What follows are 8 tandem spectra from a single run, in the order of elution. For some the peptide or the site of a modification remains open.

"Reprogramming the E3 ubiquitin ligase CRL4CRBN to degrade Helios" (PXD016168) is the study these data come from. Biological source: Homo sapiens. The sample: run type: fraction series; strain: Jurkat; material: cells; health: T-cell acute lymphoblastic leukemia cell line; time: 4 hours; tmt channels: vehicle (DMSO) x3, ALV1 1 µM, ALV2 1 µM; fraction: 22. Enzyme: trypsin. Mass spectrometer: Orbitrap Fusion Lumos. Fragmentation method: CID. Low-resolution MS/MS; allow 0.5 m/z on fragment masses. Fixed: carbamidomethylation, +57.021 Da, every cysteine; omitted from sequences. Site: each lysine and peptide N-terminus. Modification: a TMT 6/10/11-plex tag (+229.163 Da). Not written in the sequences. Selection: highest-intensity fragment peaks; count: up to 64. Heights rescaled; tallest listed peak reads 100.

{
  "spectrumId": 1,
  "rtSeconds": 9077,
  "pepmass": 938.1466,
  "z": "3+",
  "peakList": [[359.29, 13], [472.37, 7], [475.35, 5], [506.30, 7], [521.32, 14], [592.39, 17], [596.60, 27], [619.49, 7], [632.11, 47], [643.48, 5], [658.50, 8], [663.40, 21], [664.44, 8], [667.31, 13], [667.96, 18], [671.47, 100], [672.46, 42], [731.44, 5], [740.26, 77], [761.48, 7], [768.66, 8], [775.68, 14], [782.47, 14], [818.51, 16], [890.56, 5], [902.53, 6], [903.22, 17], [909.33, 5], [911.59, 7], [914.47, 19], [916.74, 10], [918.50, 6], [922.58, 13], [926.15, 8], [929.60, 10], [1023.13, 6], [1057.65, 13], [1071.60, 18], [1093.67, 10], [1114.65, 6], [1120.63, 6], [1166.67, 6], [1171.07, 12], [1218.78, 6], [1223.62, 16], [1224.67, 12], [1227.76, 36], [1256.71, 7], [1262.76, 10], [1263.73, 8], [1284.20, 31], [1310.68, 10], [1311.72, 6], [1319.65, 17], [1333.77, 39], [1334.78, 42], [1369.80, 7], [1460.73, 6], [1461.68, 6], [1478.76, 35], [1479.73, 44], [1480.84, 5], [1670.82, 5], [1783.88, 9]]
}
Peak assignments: y3 (359.29); y4 (472.37); y8 (890.56); y10 (1166.67); y11 (1223.62); y12 (1310.68); y14 (1478.76); y14^2+ (740.26); y15^2+ (775.68); b3 (475.35); b5 (671.47); b6 (768.66); b11^2+ (596.60); b12 (1262.76); b12^2+ (632.11); b13 (1333.77); b13^2+ (667.31); b26^2+ (1319.65); y14-H2O (1460.73); a5 (643.48); b5 M+1 (672.46); y11 M+1 (1224.67); b12 M+1 (1263.73); y12 M+1 (1311.72)
Interpretation: SGTPVPPPSAAAAPASGEM(ox)TMDALLAR picked at isotope +1
Assignment confidence: 0.85
Also possible: SGTPVPPPSAAAAPASGEMTM(ox)DALLAR picked at isotope +1 0.10
Positional isomers that this scan does not fully resolve.
Share of listed intensity explained: 51%
Bond coverage: 13 of 26
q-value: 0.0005
Residues whose order the peaks leave open: S1-T3, P4-V5, P7-A11, P14-A15, E18-M19, T20-A23, L25-A26

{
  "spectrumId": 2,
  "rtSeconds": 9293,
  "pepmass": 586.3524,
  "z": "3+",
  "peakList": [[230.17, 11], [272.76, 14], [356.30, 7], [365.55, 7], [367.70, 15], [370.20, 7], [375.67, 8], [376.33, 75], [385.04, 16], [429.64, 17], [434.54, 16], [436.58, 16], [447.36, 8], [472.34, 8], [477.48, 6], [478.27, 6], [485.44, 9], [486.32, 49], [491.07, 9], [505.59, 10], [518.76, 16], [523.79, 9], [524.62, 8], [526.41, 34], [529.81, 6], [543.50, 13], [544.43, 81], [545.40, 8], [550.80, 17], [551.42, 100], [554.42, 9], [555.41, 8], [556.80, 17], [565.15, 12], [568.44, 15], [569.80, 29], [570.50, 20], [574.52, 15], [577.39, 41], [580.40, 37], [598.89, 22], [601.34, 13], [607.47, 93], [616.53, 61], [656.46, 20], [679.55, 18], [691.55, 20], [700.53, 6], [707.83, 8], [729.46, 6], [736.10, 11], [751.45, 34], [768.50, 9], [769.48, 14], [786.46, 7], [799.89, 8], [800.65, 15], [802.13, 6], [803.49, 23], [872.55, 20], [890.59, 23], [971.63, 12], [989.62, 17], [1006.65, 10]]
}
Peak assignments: none made
Interpretation: none found

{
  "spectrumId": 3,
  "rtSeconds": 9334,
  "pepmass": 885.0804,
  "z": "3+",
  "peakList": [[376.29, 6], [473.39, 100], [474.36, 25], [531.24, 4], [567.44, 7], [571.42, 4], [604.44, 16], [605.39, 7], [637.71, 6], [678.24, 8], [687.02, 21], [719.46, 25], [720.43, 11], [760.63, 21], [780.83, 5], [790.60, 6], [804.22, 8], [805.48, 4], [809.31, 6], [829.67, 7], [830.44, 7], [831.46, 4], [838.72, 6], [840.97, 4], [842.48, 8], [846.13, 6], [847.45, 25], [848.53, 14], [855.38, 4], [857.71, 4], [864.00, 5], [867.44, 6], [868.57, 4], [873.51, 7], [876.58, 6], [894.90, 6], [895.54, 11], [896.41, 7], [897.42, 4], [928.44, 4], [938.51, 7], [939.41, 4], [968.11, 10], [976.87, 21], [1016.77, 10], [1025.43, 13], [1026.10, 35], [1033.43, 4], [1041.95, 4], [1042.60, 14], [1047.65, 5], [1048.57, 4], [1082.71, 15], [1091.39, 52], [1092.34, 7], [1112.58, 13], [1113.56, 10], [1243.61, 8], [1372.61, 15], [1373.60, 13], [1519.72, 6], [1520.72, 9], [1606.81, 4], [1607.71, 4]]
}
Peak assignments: y1 (376.29); y2 (473.39); y3 (604.44); y4 (719.46); y7 (1047.65); b8 (1112.58); b9 (1243.61); b10 (1372.61); b10^2+ (687.02); b11 (1519.72); b11^2+ (760.63); b12 (1606.81); b12^2+ (804.22); b15^2+ (968.11); b16^2+ (1025.43); b17^2+ (1091.39); y5-NH3 (830.44); b14-H2O^2+ (894.90); b16-H3PO4^2+ (976.87); b16-H2O^2+ (1016.77); b17-H3PO4^2+ (1041.95); y5 or b13^2+ (847.45); y2 M+1 (474.36); y3 M+1 (605.39); y4 M+1 (720.43); y5-NH3 M+1 (831.46); b8 M+1 (1113.56); b10 M+1 (1373.60); b12 M+1 (1607.71)
Interpretation: SVAS(ph)NQSEMEFSSLQDMPK
Assignment confidence: 0.50
Also possible: S(ph)VASNQSEMEFSSLQDMPK 0.35; SVASNQS(ph)EMEFSSLQDMPK 0.05
Positional isomers that this scan does not fully resolve.

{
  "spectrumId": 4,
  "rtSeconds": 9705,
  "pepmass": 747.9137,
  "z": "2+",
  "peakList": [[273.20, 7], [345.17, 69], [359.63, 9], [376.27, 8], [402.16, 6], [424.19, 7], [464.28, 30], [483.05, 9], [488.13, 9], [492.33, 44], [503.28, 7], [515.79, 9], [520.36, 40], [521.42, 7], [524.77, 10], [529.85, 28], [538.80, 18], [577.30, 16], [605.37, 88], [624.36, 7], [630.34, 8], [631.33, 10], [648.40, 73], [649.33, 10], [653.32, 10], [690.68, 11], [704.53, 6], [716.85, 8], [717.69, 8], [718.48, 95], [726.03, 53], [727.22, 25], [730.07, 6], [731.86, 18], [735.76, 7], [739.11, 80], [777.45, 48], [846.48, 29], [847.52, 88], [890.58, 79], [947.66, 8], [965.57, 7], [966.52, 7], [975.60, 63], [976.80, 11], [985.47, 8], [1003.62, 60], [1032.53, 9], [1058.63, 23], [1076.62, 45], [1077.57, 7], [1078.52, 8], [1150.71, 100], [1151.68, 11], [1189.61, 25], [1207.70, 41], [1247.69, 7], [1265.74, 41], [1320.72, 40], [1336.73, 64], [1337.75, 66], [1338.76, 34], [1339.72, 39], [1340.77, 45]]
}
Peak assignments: y4 (520.36); y5 (648.40); y6 (777.45); y7 (890.58); y8 (1003.62); y9 (1150.71); b1 (345.17); b2 (492.33); b3 (605.37); b4 (718.48); b5 (847.52); b6 (975.60); b7 (1076.62); b8 (1207.70); b9 (1320.72); y3-NH3 (402.16); y4-NH3 (503.28); y5-H2O (630.34); y5-NH3 (631.33); y8-H2O (985.47); b7-H2O (1058.63); b8-H2O (1189.61); a2 (464.28); a3 (577.30); p-H2O^2+ (739.11); y4 M+1 (521.42); y5 M+1 (649.33); b6 M+1 (976.80); b7 M+1 (1077.57); y9 M+1 (1151.68)
Interpretation: DFLLQ(deam)QTMLR
Assignment confidence: 0.90
Also possible: DFLLQQ(deam)TMLR 0.10
Positional isomers that this scan does not fully resolve.
Share of listed intensity explained: 66%
Bond coverage: 9 of 9
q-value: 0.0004
Residues whose order the peaks leave open: none

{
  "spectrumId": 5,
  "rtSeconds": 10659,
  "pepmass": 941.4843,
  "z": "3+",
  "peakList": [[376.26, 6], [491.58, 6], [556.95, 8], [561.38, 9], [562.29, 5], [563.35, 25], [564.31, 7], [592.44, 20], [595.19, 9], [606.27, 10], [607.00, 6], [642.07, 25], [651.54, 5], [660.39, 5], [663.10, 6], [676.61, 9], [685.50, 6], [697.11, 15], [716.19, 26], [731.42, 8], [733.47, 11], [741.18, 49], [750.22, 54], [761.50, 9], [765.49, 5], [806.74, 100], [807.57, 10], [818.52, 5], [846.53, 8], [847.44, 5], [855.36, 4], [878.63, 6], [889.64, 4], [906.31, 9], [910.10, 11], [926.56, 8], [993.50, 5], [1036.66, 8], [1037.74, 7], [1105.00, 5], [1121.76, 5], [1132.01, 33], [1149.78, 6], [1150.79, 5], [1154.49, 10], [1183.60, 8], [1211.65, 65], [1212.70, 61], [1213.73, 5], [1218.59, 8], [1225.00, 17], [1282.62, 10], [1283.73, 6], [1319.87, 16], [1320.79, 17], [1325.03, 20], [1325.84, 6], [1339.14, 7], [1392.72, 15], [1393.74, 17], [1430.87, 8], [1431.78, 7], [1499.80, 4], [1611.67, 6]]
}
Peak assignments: y4 (561.38); y5 (660.39); y6 (731.42); y7 (846.53); y11 (1211.65); y11^2+ (606.27); y12^2+ (663.10); b5 (765.49); b7^2+ (491.58); b8^2+ (556.95); b9 (1183.60); b9^2+ (592.44); b10 (1282.62); b10^2+ (642.07); b11^2+ (685.50); b12^2+ (750.22); b13 (1611.67); b13^2+ (806.74); b20^2+ (1132.01); b21^2+ (1225.00); b23^2+ (1325.03); y8-NH3 (926.56); b12-H2O^2+ (741.18); y7 M+1 (847.44); y11 M+1 (1212.70); b10 M+1 (1283.73)
Interpretation: HGLEVSEMAVSELPGNPN(deam)AVWTVR
Assignment confidence: 0.95
Share of listed intensity explained: 62%
Bond coverage: 14 of 23
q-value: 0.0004
Residues whose order the peaks leave open: H1-V5, S6-E7, P14-P17, T22-V23

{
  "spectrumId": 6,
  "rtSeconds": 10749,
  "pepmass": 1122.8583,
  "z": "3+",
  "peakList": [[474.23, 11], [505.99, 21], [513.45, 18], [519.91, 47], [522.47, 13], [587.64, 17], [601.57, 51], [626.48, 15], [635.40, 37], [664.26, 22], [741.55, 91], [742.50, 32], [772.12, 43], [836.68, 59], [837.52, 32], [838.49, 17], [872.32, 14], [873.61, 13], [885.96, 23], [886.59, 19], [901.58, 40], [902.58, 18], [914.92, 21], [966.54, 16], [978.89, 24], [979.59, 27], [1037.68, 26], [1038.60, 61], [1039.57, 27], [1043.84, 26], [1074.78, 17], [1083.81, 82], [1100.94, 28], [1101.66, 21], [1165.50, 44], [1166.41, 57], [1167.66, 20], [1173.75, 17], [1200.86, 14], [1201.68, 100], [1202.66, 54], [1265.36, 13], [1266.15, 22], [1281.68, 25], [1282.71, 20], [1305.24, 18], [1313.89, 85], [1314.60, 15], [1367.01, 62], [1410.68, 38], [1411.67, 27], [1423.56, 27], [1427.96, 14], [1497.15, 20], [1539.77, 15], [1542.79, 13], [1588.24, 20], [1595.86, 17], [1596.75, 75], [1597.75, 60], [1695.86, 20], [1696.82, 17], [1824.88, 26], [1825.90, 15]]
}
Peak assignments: y4 (522.47); y5 (635.40); y7 (837.52); y8 (966.54); y9 (1037.68); y11 (1281.68); y12 (1410.68); y13 (1539.77); y15 (1695.86); y16 (1824.88); y19^2+ (1083.81); y22^2+ (1313.89); b3 (513.45); b4 (626.48); b5 (741.55); b6 (901.58); b7 (1038.60); b7^2+ (519.91); b8 (1201.68); b8^2+ (601.57); b11 (1542.79); b11^2+ (772.12); b12^2+ (836.68); b13^2+ (885.96); b15^2+ (978.89); b16^2+ (1043.84); b17^2+ (1100.94); b22^2+ (1367.01); b23^2+ (1423.56); b24^2+ (1497.15); b18^2+ or y20^2+ (1165.50); y24^2+ or b10 (1427.96); y14 or b26^2+ (1596.75); b5 M+1 (742.50); y7 M+1 (838.49); b6 M+1 (902.58); b7 M+1 (1039.57); b8 M+1 (1202.66); y11 M+1 (1282.71); y12 M+1 (1411.67); y15 M+1 (1696.82); y16 M+1 (1825.90)
Interpretation: ALVLDCHYPEDEVGQ(deam)EDEAESDIFSIR
Assignment confidence: 0.95
Share of listed intensity explained: 76%
Bond coverage: 19 of 26
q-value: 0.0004
Residues whose order the peaks leave open: A1-V3, P9-D11, S21-D22, S25-R27

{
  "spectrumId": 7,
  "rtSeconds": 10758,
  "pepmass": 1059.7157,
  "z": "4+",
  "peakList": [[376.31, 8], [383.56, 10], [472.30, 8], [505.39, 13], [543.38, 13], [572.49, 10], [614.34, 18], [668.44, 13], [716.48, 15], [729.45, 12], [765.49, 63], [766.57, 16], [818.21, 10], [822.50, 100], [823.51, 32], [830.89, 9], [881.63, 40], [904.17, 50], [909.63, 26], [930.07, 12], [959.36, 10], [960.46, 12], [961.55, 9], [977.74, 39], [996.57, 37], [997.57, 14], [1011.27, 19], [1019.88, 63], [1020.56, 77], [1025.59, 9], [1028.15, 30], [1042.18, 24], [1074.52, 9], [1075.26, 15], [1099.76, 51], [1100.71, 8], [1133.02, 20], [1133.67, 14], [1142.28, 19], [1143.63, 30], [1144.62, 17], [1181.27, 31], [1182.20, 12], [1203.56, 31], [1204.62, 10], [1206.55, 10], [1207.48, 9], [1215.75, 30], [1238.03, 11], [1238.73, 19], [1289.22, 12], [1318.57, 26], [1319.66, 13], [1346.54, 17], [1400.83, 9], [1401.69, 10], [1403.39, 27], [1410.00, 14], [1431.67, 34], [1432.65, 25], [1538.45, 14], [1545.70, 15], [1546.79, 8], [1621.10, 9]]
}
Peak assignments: y1 (376.31); y2 (505.39); y3 (668.44); y4 (765.49); y4^2+ (383.56); y5 (822.50); y6 (909.63); y7 (996.57); y8 (1143.63); y8^2+ (572.49); y11 (1400.83); y13^2+ (818.21); y15^2+ (904.17); y16^2+ (977.74); y17^2+ (1042.18); y18^2+ (1099.76); y19^2+ (1181.27); y20^2+ (1238.03); y22^2+ (1346.54); y23^2+ (1403.39); b2 (472.30); b3 (543.38); b4 (614.34); b5 (729.45); b7 (959.36); b8 (1074.52); b9 (1203.56); b10 (1318.57); b11 (1431.67); b11^2+ (716.48); b12 (1545.70); b14^2+ (881.63); b18^2+ (1142.28); b19^2+ (1215.75); b18-H2O^2+ (1133.02); b19-H2O^2+ (1206.55); y4 M+1 (766.57); y5 M+1 (823.51); y7 M+1 (997.57); y8 M+1 (1144.62); b9 M+1 (1204.62); b10 M+1 (1319.66); y11 M+1 (1401.69); b11 M+1 (1432.65); b12 M+1 (1546.79)
Interpretation: NQAADDDDEDLNDTNYDEFN(deam)GYAGSLFSSGPYEK
Assignment confidence: 0.70
Also possible: other 0.30

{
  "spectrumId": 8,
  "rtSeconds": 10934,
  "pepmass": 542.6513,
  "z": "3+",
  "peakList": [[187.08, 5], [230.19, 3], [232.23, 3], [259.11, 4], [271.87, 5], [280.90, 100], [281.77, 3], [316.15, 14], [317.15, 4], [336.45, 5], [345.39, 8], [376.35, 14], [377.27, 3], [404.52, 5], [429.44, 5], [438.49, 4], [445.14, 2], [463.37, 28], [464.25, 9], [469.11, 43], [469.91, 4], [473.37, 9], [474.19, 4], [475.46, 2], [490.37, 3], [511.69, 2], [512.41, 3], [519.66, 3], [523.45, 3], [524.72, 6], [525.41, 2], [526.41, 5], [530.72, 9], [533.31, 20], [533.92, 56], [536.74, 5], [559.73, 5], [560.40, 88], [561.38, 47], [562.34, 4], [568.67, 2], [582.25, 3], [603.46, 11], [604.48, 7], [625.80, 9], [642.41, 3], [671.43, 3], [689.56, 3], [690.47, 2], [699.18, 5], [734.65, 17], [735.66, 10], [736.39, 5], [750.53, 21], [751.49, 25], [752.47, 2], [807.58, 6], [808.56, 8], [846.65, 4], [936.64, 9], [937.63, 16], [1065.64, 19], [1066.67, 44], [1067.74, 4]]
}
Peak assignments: y1 (376.35); y2 (463.37); y2^2+ (232.23); y3 (560.40); y3^2+ (280.90); y4 (689.56); y4^2+ (345.39); y6^2+ (438.49); b2 (490.37); b3 (603.46); b4 (750.53); b5 (807.58); b6 (936.64); b6^2+ (469.11); b7 (1065.64); b7^2+ (533.31); b9^2+ (625.80); y4-H2O (671.43); b2-NH3 (473.37); y1 M+1 (377.27); y2 M+1 (464.25); b2-NH3 M+1 (474.19)
Interpretation: LFLFGEEPSK picked at isotope +1
Assignment confidence: 0.99
Share of listed intensity explained: 53%
Bond coverage: 8 of 9
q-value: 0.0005
Residues whose order the peaks leave open: L1-F2